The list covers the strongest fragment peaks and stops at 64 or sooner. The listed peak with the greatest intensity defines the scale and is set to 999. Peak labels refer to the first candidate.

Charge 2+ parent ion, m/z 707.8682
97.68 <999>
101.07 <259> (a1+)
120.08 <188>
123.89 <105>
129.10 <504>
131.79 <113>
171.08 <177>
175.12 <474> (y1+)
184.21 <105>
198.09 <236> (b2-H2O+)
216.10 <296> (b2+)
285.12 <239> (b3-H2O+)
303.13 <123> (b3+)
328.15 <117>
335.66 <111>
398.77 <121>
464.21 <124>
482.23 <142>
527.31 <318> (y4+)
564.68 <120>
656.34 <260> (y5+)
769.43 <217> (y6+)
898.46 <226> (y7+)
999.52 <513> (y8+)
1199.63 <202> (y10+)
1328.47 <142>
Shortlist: {"QSSLTELEHSKR": "99%"}
PTMs: none
Share of listed intensity explained: 52%
Bonds covered: 8 of 11
Organism: Leishmania tarentolae

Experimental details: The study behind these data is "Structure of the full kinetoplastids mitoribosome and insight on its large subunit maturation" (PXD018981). The study covers Leishmania tarentolae and Trypanosoma cruzi cruzi. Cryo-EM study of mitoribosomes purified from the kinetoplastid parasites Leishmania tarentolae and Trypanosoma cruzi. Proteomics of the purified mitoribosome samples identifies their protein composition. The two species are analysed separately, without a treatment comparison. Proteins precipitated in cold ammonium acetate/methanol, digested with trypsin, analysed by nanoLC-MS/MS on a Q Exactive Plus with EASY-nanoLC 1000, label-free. Enzyme used for proteolysis: trypsin. Fragmentation: HCD.